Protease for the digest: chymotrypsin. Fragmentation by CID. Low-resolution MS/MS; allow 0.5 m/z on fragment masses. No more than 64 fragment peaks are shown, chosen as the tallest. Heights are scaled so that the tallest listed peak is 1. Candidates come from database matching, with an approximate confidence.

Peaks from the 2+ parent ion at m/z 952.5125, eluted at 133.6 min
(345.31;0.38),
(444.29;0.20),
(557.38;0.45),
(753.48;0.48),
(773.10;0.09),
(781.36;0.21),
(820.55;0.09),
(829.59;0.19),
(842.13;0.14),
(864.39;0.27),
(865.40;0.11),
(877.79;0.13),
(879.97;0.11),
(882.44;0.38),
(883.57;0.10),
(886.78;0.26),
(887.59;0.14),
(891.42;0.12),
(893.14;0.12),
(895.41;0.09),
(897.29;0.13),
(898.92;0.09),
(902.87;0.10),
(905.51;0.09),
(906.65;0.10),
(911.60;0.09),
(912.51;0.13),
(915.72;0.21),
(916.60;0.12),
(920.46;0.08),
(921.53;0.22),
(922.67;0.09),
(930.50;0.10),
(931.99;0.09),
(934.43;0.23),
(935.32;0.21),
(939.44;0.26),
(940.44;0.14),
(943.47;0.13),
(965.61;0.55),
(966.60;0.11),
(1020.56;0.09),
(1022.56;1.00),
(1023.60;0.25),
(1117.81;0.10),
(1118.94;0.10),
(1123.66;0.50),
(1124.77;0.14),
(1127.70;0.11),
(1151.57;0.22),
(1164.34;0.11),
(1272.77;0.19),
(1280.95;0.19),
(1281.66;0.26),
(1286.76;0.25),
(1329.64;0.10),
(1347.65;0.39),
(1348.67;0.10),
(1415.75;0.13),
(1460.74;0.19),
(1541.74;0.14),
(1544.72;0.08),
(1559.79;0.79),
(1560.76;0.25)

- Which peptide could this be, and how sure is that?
  FVIEEYTGPDPVLVGRL
ID confidence: very strong, 99%

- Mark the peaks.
  y3 = 345.31, y4 = 444.29, y5 = 557.38, y7 = 753.48, y14^2+ = 773.10, b6 = 781.36, y15^2+ = 829.59, b7-H2O = 864.39, b7-H2O 13C = 865.40, b7 = 882.44, b7 13C = 883.57, b8-H2O = 921.53, b8-H2O 13C = 922.67, b8 = 939.44, b8 13C = 940.44, precursor-H2O^2+ = 943.47, y9 = 965.61, y9 13C = 966.60, y10 = 1022.56, y10 13C = 1023.60, y11 = 1123.66, y11 13C = 1124.77, b10 = 1151.57, y12 = 1286.76, b12-H2O = 1329.64, b12 = 1347.65, b12 13C = 1348.67, y13 = 1415.75, b13 = 1460.74, b14-H2O = 1541.74, y14 = 1544.72, b14 = 1559.79, b14 13C = 1560.76

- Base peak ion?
  The peak at m/z 1022.56 belongs to y10, i.e. the last 10 residues (GPDPVLVGRL), charge 1+.

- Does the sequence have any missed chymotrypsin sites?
  The count is 3, after F1, Y6 and L13.

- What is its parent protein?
  Cadherin-11 (CDH11, P55287), residues 61 to 77.

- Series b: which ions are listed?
  b6, b7, b8, b10, b12, b13 and b14.